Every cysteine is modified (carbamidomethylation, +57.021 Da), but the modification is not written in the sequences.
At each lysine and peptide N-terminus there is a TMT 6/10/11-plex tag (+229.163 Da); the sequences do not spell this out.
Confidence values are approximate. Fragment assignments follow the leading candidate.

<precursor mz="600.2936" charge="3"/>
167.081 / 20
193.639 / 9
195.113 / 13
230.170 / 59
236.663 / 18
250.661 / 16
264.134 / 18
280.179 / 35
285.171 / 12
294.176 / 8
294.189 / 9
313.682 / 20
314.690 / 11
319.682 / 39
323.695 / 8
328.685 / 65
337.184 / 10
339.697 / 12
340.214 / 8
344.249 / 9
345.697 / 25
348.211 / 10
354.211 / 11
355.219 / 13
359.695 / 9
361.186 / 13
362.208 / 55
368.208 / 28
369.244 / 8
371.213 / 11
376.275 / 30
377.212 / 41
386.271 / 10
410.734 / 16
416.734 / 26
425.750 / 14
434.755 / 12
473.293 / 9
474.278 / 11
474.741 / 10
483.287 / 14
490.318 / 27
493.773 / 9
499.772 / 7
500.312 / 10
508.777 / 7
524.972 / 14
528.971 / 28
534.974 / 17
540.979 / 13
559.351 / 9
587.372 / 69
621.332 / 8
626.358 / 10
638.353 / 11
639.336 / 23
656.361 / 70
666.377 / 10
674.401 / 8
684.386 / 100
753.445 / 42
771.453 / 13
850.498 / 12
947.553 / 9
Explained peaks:
193.639 b1 2+
230.170 cleaved tag
250.661 b2 2+
285.171 b3-H2O 2+
294.176 b3 2+
294.189 y3 2+
328.685 b4-H3PO4 2+
376.275 y1
377.212 b5-H3PO4 2+
386.271 b1
425.750 y6-H3PO4 2+
473.293 y2-NH3
474.278 y7-H3PO4 2+
474.741 y6 2+
483.287 b2-NH3
490.318 y2
500.312 b2
559.351 a3
587.372 y3
656.361 b4-H3PO4
753.445 y5-H3PO4
850.498 y6-H3PO4
947.553 y7-H3PO4
Sequence: RNSS[+79.9663]PPPS[+79.9663]PNK
Confidence: highly likely, 85%
Alternative assignments: RNS[+79.9663]SPPPS[+79.9663]PNK (less likely, 10%)
Localization is not certain.
Molecular formula: C65[13C]8H123N19[15N]2O27P2 | Calculated mass: 1797.8582 Da | Precursor mass error: +0.4 ppm | Cleavages seen: 7 of 10 | Precursor neutral mass: 1797.859 Da

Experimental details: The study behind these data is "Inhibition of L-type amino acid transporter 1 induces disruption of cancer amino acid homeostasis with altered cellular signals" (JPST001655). Sample origin: Homo sapiens. Conditions of this sample: material: biliary tract cancer cells; strain: KKU-100; time: 15 min; extract: Fe(III)-IMAC phosphopeptide enrichment. Proteolysis was carried out with trypsin. Run on Q Exactive.